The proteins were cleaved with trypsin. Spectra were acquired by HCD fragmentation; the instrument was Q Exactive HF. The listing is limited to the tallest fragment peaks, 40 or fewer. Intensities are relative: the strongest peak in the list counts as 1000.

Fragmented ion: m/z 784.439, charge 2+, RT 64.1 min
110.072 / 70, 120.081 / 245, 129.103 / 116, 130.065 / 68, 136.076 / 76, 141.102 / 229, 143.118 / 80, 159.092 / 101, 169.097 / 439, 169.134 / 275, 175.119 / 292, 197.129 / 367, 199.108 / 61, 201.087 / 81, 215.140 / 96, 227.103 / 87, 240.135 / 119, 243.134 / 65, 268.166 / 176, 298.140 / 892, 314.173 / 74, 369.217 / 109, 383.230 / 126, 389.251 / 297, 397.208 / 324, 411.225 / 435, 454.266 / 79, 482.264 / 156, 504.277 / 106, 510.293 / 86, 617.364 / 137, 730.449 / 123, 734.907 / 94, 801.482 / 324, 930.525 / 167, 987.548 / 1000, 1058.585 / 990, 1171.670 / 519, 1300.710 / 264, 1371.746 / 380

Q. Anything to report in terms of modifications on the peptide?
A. No reportable modification.

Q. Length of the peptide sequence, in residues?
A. Its length is 15 residues.

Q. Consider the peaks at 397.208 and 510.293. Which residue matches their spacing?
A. Measured gap 113.085 versus residue mass 113.084: a match to leucine or isoleucine (L/I).

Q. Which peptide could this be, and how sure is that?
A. VPAELAGEALLDTLR
Conf.: 99%

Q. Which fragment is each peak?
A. 175.119: y1+, 389.251: y3+, 504.277: y4+, 617.364: y5+, 730.449: y6+, 801.482: y7+, 930.525: y8+, 987.548: y9+, 1058.585: y10+, 1171.670: y11+, 1300.710: y12+, 1371.746: y13+, 734.907: y14++, 197.129: b2+, 268.166: b3+, 397.208: b4+, 510.293: b5+, 169.134: a2+, 141.102: int(PA-CO), 169.097: int(PA), 201.087: int(AE), 215.140: int(TL), 243.134: int(EL), 298.140: int(PAE), 314.173: int(AEL), 411.225: int(PAEL), 482.264: int(PAELA)

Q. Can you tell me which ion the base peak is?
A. Peak m/z 987.548 -> y9+: the last 9 residues (GEALLDTLR), charge 1+.

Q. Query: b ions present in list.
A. b2, b3, b4 and b5.

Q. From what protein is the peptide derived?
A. Zinc metalloprotease (OGH68_06910, A0ABY6I651), residues 362 to 376.

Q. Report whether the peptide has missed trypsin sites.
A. Zero missed sites.